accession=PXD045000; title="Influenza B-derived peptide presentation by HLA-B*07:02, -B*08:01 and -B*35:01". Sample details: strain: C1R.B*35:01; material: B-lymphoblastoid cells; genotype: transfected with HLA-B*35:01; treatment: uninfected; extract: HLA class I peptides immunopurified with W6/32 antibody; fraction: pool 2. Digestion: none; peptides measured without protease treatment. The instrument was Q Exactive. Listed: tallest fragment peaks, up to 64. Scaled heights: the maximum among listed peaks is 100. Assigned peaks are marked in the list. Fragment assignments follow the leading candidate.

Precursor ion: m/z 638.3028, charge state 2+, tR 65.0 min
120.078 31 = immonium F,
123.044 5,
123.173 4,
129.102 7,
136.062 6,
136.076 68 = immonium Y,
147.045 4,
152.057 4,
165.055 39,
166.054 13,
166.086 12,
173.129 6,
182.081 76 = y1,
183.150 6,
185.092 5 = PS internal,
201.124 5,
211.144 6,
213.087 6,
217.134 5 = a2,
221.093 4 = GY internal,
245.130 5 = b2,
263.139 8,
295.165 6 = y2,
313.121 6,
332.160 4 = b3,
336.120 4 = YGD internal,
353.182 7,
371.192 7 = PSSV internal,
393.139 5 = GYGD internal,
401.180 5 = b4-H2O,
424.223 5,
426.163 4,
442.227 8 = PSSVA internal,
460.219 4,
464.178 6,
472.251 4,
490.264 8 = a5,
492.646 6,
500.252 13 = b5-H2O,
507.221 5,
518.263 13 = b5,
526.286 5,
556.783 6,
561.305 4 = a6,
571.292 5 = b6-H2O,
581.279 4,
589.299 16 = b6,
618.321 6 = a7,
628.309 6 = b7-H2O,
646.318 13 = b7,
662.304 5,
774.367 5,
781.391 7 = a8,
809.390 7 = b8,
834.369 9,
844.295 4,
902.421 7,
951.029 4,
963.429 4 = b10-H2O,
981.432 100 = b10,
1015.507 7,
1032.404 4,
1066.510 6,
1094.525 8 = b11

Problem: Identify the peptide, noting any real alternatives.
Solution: FPSSVAGYGDIY
Certainty: high, 98%

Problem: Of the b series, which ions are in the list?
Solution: b2, b3, b5, b6, b7, b8, b10 and b11.

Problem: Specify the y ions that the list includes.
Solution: y1 and y2.

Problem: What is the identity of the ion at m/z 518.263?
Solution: For m/z 518.263, the assignment is b5: the first 5 residues (FPSSV), charge 1+.